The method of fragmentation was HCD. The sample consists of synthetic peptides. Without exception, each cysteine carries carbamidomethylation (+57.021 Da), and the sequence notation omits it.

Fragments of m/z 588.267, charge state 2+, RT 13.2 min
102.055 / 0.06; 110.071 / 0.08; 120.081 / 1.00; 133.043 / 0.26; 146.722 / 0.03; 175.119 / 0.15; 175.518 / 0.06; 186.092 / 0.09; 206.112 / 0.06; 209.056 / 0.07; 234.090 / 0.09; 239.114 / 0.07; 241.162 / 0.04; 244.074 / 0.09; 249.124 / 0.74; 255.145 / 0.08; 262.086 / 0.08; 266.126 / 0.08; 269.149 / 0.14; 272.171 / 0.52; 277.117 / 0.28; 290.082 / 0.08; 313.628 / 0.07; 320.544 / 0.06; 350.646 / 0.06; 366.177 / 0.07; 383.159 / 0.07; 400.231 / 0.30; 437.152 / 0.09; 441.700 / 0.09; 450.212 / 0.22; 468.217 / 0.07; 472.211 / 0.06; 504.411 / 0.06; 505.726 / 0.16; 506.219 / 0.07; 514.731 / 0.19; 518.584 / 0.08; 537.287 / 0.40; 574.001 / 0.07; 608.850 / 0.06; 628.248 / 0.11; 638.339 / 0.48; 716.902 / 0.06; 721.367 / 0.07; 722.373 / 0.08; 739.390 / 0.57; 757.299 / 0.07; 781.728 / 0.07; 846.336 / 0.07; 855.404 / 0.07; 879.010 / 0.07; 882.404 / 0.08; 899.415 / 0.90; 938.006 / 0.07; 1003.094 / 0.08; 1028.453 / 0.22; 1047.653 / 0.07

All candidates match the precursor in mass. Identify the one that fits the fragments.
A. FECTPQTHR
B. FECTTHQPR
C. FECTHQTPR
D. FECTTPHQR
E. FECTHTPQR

B.

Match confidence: high
What each peak is:
102.06 → E immonium
110.07 → H immonium
120.08 → F immonium
133.04 → C(cam) immonium
175.12 → y1
234.09 → internal-CT-CO
239.11 → internal-TH
244.07 → internal-CT-H2O
249.12 → a2
255.15 → y2-NH3
262.09 → internal-CT
266.13 → internal-HQ
269.15 → y4++
272.17 → y2
277.12 → b2
290.08 → internal-EC
400.23 → y3
437.15 → b3
441.70 → y7-NH3++
450.21 → y7++
468.22 → internal-TTHQ
505.73 → y8-H2O++
506.22 → y8-NH3++
514.73 → y8++
537.29 → y4
638.34 → y5
721.37 → y6-H2O
739.39 → y6
882.40 → y7-NH3
899.42 → y7
1028.45 → y8